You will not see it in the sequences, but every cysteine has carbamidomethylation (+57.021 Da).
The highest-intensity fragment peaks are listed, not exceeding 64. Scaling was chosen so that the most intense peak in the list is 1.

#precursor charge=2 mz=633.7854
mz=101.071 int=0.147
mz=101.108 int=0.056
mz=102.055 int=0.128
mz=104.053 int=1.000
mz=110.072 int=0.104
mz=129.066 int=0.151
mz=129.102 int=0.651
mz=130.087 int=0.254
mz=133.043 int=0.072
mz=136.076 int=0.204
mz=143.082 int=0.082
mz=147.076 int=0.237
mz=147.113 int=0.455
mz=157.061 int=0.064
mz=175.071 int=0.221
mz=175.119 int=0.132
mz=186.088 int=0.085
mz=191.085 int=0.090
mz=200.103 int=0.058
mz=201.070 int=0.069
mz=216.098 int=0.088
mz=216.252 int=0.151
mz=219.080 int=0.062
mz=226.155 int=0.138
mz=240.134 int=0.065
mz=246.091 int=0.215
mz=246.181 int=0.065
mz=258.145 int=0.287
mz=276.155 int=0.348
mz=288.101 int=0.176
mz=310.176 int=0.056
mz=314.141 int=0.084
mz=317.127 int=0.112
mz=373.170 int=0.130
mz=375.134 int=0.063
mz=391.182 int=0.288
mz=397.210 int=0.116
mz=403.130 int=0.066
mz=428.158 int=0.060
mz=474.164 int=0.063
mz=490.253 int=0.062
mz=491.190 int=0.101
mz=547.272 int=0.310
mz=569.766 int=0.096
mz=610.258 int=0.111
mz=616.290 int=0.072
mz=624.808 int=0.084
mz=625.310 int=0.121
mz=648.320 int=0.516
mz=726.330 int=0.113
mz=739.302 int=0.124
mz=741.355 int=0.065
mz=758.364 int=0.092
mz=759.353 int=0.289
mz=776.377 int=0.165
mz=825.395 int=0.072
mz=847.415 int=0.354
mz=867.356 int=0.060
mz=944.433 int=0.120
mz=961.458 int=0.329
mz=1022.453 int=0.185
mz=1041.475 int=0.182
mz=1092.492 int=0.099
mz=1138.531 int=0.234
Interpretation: SSMNAQTGVDEK
Estimated probability: 0.99
Modifications: none
Formula: C49H83N15O22S
Calculated mass: 1265.5558 Da
Mass error: +0.4 ppm
Intensity explained: 71%
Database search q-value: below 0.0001
Protein's organism: Echinococcus multilocularis
Stretches of unproven order: none
Peak identities: 101.071: Imm-Q; 101.108: Imm-K; 102.055: Imm-E; 104.053: Imm-M; 129.102: y1-H2O; 130.087: y1-NH3; 147.076: a2; 147.113: y1; 157.061: b2-H2O; 175.071: b2; 186.088: internal NA; 191.085: internal SM-CO; 200.103: internal AQ; 201.070: internal SM-H2O; 219.080: internal SM; 246.091: internal MN; 258.145: y2-H2O; 276.155: y2; 288.101: b3-H2O; 317.127: internal MNA; 373.170: y3-H2O; 391.182: y3; 403.130: b4-NH3; 474.164: b5-NH3; 490.253: y4; 491.190: b5; 547.272: y5; 648.320: y6; 758.364: y7-H2O; 759.353: y7-NH3; 776.377: y7; 847.415: y8; 944.433: y9-NH3; 961.458: y9; 1092.492: y10
Probably mixed in: KPSEVAEESYK/2 at m/z 633.81, with 226.155: b2; 310.176: y2; 397.210: y3; 726.330: y6; 825.395: y7; 1041.475: y9; 1138.531: y10

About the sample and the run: Sample organism: Echinococcus multilocularis. Recorded for this sample: material: metacestode vesicle tissue; method: nanoLC C18, Q Exactive, data-dependent label-free. Digest: trypsin. Fragmentation was done with HCD.